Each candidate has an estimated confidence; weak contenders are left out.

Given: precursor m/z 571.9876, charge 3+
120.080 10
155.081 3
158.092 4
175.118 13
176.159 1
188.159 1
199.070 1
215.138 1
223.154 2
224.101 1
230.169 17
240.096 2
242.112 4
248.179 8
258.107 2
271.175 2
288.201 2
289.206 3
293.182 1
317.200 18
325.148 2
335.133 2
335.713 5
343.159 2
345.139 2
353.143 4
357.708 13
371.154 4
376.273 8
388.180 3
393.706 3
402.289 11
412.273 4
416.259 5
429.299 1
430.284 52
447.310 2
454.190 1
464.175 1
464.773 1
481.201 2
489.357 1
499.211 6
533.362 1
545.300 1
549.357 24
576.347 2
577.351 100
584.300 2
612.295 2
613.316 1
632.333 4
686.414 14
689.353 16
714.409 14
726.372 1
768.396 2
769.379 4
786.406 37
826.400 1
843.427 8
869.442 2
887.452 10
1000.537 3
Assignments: 120.080 [immonium F] | 155.081 [internal PG] | 158.092 [y1-NH3] | 175.118 [y1] | 215.138 [internal IT] | 224.101 [internal PGS-H2O] | 230.169 [intact tag] | 240.096 [internal EQ-H2O] | 242.112 [internal PGS] | 258.107 [internal EQ] | 271.175 [y2-NH3] | 288.201 [y2] | 289.206 [a1] | 317.200 [b1] | 343.159 [internal TPGS] | 345.139 [internal SEQ] | 357.708 [b4++] | 371.154 [internal PGSE] | 393.706 [y7++] | 402.289 [a2] | 412.273 [b2-H2O] | 416.259 [y3] | 430.284 [b2] | 464.773 [b6++] | 499.211 [internal PGSEQ] | 545.300 [y4] | 549.357 [a3] | 577.351 [b3] | 612.295 [internal PGSEQI] | 632.333 [y5] | 686.414 [a4] | 689.353 [y6] | 714.409 [b4] | 768.396 [y7-H2O] | 769.379 [y7-NH3] | 786.406 [y7] | 869.442 [y8-H2O] | 887.452 [y8] | 1000.537 [y9]
Putative peptide: (+229.16)-SLFHITPGSEQIR (very high, 99%)
Molecular formula: C74[13C]4H125N20[15N]O22
Monoisotopic mass: 1712.9413 Da
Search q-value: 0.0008
Precursor neutral mass: 1712.941 Da
Order not shown by the fragments: none

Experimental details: The proteins underwent trypsin digestion. Spectra from Q Exactive HF. The software merged each recognised isotope cluster into one peak at charge 1.